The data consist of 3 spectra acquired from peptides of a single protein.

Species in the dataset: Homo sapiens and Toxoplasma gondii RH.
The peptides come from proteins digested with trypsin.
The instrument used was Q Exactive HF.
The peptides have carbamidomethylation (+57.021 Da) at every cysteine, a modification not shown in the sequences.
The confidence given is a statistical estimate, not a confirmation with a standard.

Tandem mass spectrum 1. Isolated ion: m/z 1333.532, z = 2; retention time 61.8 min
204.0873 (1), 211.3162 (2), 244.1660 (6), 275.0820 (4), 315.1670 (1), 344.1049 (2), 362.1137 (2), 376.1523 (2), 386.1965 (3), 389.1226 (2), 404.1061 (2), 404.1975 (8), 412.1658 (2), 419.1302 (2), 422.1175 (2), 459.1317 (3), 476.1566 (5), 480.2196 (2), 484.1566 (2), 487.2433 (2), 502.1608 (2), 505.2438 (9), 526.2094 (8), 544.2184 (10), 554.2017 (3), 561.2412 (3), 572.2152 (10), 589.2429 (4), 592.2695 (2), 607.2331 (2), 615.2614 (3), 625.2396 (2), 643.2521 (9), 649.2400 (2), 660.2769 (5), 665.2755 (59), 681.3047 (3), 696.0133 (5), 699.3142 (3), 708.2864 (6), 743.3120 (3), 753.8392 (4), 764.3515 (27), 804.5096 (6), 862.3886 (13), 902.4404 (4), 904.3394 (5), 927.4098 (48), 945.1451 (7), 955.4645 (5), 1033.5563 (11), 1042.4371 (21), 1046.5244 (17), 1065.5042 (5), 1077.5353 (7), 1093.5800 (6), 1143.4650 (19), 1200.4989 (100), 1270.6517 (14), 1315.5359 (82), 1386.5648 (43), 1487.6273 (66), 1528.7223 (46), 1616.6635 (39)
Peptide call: GGCNSLATCEETADGTDYVCTCPK [99%]
Fragment assignments:
244.1660  y(2)
275.0820  b(3)
315.1670  NSL internal
344.1049  CNS-H2O internal
362.1137  CNS internal
389.1226  b(4)
404.1061  CTC-H2O internal
404.1975  y(3)
422.1175  CTC internal
459.1317  b(5)-NH3
476.1566  b(5)
505.2438  y(4)
572.2152  b(6)-NH3
589.2429  b(6)
643.2521  b(7)-NH3
660.2769  b(7)
665.2755  y(5)
743.3120  b(8)-H2O
764.3515  y(6)
904.3394  b(9)-NH3
927.4098  y(7)
1042.4371  y(8)
1143.4650  y(9)
1200.4989  y(10)
1315.5359  y(11)
1386.5648  y(12)
1487.6273  y(13)
1616.6635  y(14)

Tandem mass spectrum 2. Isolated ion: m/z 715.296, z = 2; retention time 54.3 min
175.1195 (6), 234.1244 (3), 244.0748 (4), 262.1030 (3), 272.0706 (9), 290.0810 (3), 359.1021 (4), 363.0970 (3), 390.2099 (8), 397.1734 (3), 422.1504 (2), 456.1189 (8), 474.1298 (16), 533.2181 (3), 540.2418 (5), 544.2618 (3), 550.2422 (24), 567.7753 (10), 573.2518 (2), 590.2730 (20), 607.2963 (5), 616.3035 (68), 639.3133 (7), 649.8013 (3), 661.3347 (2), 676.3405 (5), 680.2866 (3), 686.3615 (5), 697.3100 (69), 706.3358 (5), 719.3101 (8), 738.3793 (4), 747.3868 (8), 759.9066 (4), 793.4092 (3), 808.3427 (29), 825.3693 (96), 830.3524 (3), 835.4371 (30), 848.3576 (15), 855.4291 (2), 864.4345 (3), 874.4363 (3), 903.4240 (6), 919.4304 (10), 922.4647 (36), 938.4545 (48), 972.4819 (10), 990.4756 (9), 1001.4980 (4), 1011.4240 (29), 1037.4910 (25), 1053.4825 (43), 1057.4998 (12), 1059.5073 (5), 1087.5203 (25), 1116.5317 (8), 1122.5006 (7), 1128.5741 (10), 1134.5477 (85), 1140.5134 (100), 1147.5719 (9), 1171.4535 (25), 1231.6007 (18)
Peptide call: ECSDIQFCSAGR [99%]
Fragment assignments:
175.1195  y(1)
272.0706  b(2)-H2O
290.0810  b(2)
359.1021  b(3)-H2O
363.0970  CSD internal
390.2099  y(4)
474.1298  b(4)-H2O
533.2181  y(5)-NH3
550.2422  y(5)
680.2866  y(6)-NH3
697.3100  y(6)
808.3427  y(7)-NH3
825.3693  y(7)
938.4545  y(8)
1053.4825  y(9)
1122.5006  y(10)-H2O
1140.5134  y(10)
Probable co-eluting peptide: GAAPPDSPVVYSDR, charge 2, m/z 715.85; its peaks: y(4) 540.2418, y(5) 639.3133, y(6) 738.3793, y(7) 835.4371, y(8) 922.4647, y(9) 1037.4910, y(10) 1134.5477, y(11) 1231.6007

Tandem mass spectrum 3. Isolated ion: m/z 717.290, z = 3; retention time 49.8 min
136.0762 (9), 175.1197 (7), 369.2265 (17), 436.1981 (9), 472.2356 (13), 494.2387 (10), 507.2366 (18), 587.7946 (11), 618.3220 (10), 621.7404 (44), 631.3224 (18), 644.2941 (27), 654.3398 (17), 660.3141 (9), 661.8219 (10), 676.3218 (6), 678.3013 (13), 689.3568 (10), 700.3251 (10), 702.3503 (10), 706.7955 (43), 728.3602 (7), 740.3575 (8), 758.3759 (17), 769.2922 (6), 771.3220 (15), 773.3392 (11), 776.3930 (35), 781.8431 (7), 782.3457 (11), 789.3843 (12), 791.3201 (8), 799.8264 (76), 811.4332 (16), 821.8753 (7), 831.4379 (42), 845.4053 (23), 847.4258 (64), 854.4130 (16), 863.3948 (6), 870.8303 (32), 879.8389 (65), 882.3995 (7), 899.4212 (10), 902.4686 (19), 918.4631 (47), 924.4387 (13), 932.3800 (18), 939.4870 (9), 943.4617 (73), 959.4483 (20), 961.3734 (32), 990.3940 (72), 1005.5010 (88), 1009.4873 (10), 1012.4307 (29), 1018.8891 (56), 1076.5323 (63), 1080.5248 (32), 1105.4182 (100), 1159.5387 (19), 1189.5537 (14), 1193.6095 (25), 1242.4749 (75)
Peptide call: IDYCGEGLHDCGEHATCR [99%]
Fragment assignments:
136.0762  Imm-Y
175.1197  y(1)
436.1981  y(3)
507.2366  y(4)
621.7404  y(10)^2
644.2941  y(5)
706.7955  y(12)^2
771.3220  y(13)^2
773.3392  y(6)
791.3201  y(14)-NH3^2
799.8264  y(14)^2
870.8303  y(15)-H2O^2
879.8389  y(15)^2
961.3734  y(16)^2
990.3940  y(8)
1018.8891  y(17)^2
1105.4182  y(9)
1242.4749  y(10)
Probable co-eluting peptide: ADATASAASAGGLTDR, charge 2, m/z 717.85; its peaks: y(6) 618.3220, y(7) 689.3568, y(8) 776.3930, y(9) 847.4258, y(10) 918.4631, y(11) 1005.5010, y(12) 1076.5323

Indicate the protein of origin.
Microneme protein MIC12 (BN1205_109190, B9QP44, Toxoplasma gondii).